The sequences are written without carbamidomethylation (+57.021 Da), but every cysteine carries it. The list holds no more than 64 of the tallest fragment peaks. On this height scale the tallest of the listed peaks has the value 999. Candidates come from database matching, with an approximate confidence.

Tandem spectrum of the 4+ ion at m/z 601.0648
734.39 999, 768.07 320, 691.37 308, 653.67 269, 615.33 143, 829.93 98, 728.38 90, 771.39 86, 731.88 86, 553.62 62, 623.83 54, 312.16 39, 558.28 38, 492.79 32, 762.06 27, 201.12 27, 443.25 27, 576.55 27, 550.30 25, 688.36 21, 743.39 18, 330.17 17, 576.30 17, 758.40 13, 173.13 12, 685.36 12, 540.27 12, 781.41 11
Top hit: VTELDGKPVSEFDLIDHFIAR, probability 0.99
Formula: C109H169N27O34 | Monoisotopic mass: 2400.2325 Da | Error: -1.0 ppm | Backbone bonds with an ion: 13 of 20 | Residues whose order the peaks leave open: G6-K7, D16-R21
Fragment annotation:
173.13 → a2
201.12 → b2
312.16 → b3-H2O
330.17 → b3
443.25 → b4
492.79 → y8^2
540.27 → b5-H2O
550.30 → y9^2
553.62 → y14^3
558.28 → b5
576.30 → y20^4
576.55 → y20^4+i
615.33 → y16^3
623.83 → y10^2
653.67 → y17^3
688.36 → y11^2
691.37 → y18^3
731.88 → y12^2
734.39 → y19^3
743.39 → b7
758.40 → y6
768.07 → y20^3
781.41 → y13^2
829.93 → y14^2

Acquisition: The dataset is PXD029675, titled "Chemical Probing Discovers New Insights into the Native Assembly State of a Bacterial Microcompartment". Source species: Salmonella enterica subsp. enterica serovar Typhimurium str. LT2. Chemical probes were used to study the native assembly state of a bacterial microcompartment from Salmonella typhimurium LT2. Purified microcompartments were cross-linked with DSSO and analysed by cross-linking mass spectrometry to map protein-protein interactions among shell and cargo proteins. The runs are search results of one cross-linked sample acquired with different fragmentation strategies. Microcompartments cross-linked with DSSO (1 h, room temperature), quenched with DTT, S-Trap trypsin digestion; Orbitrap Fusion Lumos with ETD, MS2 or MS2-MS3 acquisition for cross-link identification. Recorded for this sample: strain: LT2; treatment: DSSO cross-linker. Protease used: trypsin. Measured on Orbitrap Fusion Lumos (CID).